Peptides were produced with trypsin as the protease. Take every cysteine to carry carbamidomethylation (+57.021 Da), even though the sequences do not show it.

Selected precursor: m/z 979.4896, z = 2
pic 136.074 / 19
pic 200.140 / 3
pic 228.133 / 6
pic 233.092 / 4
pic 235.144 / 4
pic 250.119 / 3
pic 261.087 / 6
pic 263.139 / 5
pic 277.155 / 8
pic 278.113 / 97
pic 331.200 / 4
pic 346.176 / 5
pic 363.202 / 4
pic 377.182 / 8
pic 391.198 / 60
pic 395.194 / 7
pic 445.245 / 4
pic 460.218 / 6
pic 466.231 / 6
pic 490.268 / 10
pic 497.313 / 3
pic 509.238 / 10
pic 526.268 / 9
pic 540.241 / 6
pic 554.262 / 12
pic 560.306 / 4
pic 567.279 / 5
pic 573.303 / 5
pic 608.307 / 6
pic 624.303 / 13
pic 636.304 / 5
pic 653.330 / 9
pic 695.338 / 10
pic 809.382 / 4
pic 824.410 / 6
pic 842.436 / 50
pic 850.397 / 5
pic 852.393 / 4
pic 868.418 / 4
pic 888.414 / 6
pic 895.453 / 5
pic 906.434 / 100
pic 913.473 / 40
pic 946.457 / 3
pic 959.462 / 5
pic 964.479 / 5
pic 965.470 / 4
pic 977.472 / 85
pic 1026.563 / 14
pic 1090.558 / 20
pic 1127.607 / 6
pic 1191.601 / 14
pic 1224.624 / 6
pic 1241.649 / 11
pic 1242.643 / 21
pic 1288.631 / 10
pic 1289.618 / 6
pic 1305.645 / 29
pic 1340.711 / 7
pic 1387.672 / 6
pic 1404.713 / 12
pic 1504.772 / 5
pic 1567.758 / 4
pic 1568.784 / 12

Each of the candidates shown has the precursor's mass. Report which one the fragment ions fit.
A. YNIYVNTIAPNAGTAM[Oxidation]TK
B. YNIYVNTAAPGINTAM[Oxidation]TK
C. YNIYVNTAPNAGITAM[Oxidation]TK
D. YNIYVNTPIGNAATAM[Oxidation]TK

A

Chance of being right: 0.99
Assigned peaks: {"y3": 395.19, "y4": 466.23, "y5": 567.28, "y6": 624.30, "y7": 695.34, "y8": 809.38, "y9": 906.43, "y10": 977.47, "y11": 1090.56, "y12": 1191.60, "y13": 1305.65, "y14": 1404.71, "b2": 278.11, "b3": 391.20, "b4": 554.26, "b5": 653.33, "b7": 868.42, "y3-CH4SO": 331.20, "y3-H2O": 377.18, "y6-CH4SO": 560.31, "y9-CH4SO": 842.44, "y10-CH4SO": 913.47, "y10-H2O": 959.46, "y11-CH4SO": 1026.56, "y12-CH4SO": 1127.61, "y13-CH4SO": 1241.65, "y13-NH3": 1288.63, "y14-CH4SO": 1340.71, "b2-NH3": 261.09, "b5-NH3": 636.30, "b8-NH3": 964.48, "a2": 250.12, "a3": 363.20, "a4": 526.27, "int. NI-CO": 200.14, "int. NI": 228.13, "int. YV-CO": 235.14, "int. YV": 263.14, "int. IY": 277.16, "int. NIYV": 490.27, "imm Y": 136.07}